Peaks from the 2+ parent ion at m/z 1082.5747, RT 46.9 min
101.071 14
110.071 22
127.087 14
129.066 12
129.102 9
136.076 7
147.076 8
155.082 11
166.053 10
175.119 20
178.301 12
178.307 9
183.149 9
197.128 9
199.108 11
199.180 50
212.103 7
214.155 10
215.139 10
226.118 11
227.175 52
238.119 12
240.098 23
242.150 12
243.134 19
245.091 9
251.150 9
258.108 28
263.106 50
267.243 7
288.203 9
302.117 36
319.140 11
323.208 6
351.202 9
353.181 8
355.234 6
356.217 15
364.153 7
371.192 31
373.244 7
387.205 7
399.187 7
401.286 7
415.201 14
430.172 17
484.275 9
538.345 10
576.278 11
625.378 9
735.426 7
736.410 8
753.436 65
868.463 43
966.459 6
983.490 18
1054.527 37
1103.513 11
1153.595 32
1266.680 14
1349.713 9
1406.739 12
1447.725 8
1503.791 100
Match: ILEQLPGM[Oxidation]IVADDQSHILR, probability 95%
Mods: oxidation on M8
Formula: C94H158N26O30S
Error: -0.4 ppm
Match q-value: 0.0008
Source protein: Phospholipase B-like (O3P69_020097, A0AAW0TJR1)
Observed mass: 2163.135 Da
Order taken from the database: L5-M8
Labelled peaks:
ion	m/z
imm Q	101.07
imm H	110.07
y1	175.12
a2	199.18
b2	227.18
y2	288.20
PGM[Oxidation] internal	302.12
LEQ-H2O internal	353.18
b3	356.22
LEQ internal	371.19
y3	401.29
LPGM[Oxidation] internal	415.20
b4	484.28
y4	538.35
y5	625.38
y6-H2O	735.43
y6-NH3	736.41
y6	753.44
y7	868.46
y8-NH3	966.46
y8	983.49
y9	1054.53
y10	1153.60
y11	1266.68
y12-CH4SO	1349.71
y13-CH4SO	1406.74
y14-CH4SO	1503.79

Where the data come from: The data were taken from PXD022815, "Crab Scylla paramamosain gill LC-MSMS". Biological source: Scylla paramamosain. Proteins were proteolysed with trypsin. MS/MS on Orbitrap Fusion Lumos, fragmentation by HCD.